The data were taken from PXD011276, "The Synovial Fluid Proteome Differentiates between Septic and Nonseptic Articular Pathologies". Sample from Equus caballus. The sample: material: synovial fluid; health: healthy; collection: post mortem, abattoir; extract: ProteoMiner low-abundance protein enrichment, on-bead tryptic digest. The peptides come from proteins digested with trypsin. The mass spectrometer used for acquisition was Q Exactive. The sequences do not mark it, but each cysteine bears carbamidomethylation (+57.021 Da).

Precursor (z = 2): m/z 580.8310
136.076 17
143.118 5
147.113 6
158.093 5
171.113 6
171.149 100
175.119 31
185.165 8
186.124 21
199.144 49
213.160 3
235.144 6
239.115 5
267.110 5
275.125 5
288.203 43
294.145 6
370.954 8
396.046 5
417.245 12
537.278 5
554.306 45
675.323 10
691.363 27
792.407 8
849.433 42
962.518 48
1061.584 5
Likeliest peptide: VVLGTHHELR (prob. 99%)
Modified residues: none; Chemical formula: C51H85N17O14; Precursor error: +1.1 ppm; Backbone bonds with an ion: 9 of 9; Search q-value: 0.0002; Organism: Equus caballus; Measured neutral mass: 1159.647 Da
What each peak is: 143.118 internal LG-28; 158.093 y1-17; 171.113 internal LG; 171.149 a2; 175.119 y1; 185.165 internal VL-28; 199.144 b2; 213.160 internal VL; 239.115 internal TH; 267.110 internal HE; 275.125 internal HH; 288.203 y2; 417.245 y3; 537.278 y4-17; 554.306 y4; 691.363 y5; 792.407 y6; 849.433 y7; 962.518 y8; 1061.584 y9